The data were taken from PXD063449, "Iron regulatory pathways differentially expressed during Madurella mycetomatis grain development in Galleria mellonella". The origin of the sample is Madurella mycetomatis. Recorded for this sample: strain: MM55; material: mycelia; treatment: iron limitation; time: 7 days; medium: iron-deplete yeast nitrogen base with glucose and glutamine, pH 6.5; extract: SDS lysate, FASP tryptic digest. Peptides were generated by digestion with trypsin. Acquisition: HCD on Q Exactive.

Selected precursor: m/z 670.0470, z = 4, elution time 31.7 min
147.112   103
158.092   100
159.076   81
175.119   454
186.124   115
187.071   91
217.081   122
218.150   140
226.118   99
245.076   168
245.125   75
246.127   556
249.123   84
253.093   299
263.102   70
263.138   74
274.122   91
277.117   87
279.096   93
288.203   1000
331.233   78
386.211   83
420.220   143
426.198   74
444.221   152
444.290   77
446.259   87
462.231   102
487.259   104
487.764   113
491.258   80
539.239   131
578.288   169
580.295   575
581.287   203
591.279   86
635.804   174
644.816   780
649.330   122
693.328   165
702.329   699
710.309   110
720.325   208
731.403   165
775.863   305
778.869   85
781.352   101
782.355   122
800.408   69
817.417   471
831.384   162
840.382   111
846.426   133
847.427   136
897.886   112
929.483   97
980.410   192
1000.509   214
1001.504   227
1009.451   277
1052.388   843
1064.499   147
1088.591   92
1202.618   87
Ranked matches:
1. ADKFEEYDEFDEGERPAASASASR | 0.99
Modified residues: none | Molecular formula: C113H165N31O45 | Calculated monoisotopic mass: 2676.1576 Da | Error: +0.5 ppm | Cleavages seen: 16 of 23 | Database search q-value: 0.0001 | Taxon: Madurella mycetomatis | Order taken from the database: A1-D2, K3-F4, Y7-D8, G13-E14, P16-A17, S21-S23
Matched peaks:
147.112   103 "n/a"
158.092   100 "y1-NH3"
159.076   81 "a2"
175.119   454 "y1"
186.124   115 "n/a"
187.071   91 "b2"
217.081   122 "int(DE-CO)"
218.150   140 "n/a"
226.118   99 "n/a"
245.076   168 "int(DE)"
245.125   75 "y2-NH3"
246.127   556 "n/a"
249.123   84 "int(FE-CO)"
253.093   299 "n/a"
263.102   70 "int(FD)"
263.138   74 "n/a"
274.122   91 "n/a"
277.117   87 "int(FE)"
279.096   93 "int(YD)"
288.203   1000 "n/a"
331.233   78 "n/a"
386.211   83 "n/a"
420.220   143 "y4"
426.198   74 "n/a"
444.221   152 "b4-H2O"
444.290   77 "n/a"
446.259   87 "n/a"
462.231   102 "b4"
487.259   104 "y10^2"
487.764   113 "y10^2 13C"
491.258   80 "y5"
539.239   131 "n/a"
578.288   169 "y6"
580.295   575 "y12^2"
581.287   203 "n/a"
591.279   86 "b5"
635.804   174 "y13-H2O^2"
644.816   780 "y13^2"
649.330   122 "y7"
693.328   165 "y14-H2O^2"
702.329   699 "y14^2"
710.309   110 "n/a"
720.325   208 "b6"
731.403   165 "n/a"
775.863   305 "y15^2"
778.869   85 "n/a"
781.352   101 "n/a"
782.355   122 "n/a"
800.408   69 "n/a"
817.417   471 "y9"
831.384   162 "y16-H2O^2"
840.382   111 "y16^2"
846.426   133 "n/a"
847.427   136 "n/a"
897.886   112 "n/a"
929.483   97 "n/a"
980.410   192 "b8-H2O"
1000.509   214 "n/a"
1001.504   227 "n/a"
1009.451   277 "n/a"
1052.388   843 "n/a"
1064.499   147 "n/a"
1088.591   92 "n/a"
1202.618   87 "n/a"